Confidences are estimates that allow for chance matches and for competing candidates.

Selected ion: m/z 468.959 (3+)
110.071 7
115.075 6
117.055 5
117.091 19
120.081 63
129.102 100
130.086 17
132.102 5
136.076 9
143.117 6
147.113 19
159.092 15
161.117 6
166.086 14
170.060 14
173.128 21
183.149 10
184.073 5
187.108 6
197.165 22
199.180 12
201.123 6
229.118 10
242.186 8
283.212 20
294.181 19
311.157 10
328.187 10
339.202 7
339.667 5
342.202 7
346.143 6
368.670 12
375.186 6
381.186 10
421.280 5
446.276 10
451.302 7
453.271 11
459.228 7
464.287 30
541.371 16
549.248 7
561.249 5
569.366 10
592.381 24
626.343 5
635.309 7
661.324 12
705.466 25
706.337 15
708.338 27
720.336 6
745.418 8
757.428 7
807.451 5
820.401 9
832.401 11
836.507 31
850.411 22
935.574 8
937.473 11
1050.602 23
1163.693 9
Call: KILDVMLKGLFK
Reliability: high, 99%
Explained intensity: 51%
Bond coverage: 9 of 11
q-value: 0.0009
Protein match: Coiled-coil domain-containing protein 134 (CCDC134, Q9H6E4)
Assignments: [(147.113, "y1"), (294.181, "y2"), (464.287, "y4"), (592.381, "y5"), (705.466, "y6"), (836.507, "y7"), (935.574, "y8"), (1050.602, "y9"), (1163.693, "y10"), (242.186, "b2"), (569.366, "b5"), (129.102, "y1-H2O"), (130.086, "y1-NH3"), (446.276, "y4-H2O"), (453.271, "b4-NH3"), (541.371, "a5"), (328.187, "int(LDV)"), (342.202, "int(ILD)"), (346.143, "int(DVM)"), (459.228, "int(LDVM)"), (120.081, "immonium F")]

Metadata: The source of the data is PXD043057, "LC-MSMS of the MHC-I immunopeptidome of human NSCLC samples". Species sampled: Homo sapiens. Experimental condition: material: lung tumor tissue; clinical group: non-small cell lung carcinoma; extract: MHC class I immunoprecipitation (W6/32), eluted peptides. These are peptides measured without any protease digest. Note that the instrument was orbitrap.